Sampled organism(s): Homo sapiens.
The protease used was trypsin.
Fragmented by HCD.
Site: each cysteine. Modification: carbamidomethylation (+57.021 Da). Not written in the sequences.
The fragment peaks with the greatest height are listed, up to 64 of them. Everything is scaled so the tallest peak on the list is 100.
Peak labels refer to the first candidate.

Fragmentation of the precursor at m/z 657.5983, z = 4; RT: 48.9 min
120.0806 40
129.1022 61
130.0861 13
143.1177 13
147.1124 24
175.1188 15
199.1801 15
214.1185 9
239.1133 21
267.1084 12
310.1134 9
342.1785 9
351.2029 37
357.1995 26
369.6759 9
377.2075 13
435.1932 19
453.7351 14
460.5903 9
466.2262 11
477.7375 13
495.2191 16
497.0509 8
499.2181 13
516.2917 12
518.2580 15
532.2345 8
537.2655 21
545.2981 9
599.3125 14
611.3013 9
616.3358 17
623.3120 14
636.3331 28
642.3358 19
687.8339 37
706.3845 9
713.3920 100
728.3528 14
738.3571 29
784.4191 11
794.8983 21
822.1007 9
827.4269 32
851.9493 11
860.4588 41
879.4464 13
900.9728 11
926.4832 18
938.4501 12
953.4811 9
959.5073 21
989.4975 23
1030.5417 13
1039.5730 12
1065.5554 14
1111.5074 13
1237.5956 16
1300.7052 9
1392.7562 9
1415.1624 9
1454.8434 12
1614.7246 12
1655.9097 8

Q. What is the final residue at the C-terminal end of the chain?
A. K (lysine).

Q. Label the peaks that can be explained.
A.
y1 147.1124
y3 351.2029
y4 466.2262
y5 537.2655
y6 636.3331
y8 879.4464
y10 1065.5554
y12 1237.5956
y13++ 687.8339
y14++ 738.3571
y15++ 794.8983
y17++ 900.9728
b2 214.1185
b3 342.1785
b5 599.3125
b6 728.3528
b7 827.4269
b8 926.4832
b9 1039.5730
y1-H2O 129.1022
y1-NH3 130.0861
HGD internal 310.1134
imm F 120.0806

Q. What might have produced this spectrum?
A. (carb)-GLQKEEVVLLTHGDSVDKVADGFK
Match confidence: confident, 99%

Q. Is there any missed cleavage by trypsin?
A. Missed sites: 2, after K4 and K18.

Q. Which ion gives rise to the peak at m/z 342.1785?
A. What appears at m/z 342.1785 is b3, namely the first 3 residues (GLQ), charge 1+.

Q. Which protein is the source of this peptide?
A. GMP synthase [glutamine-hydrolyzing] (GMPS, P49915), residues 142 to 165.

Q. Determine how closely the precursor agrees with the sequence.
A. The deviation from the calculated m/z of 657.5973 is +1.5 ppm.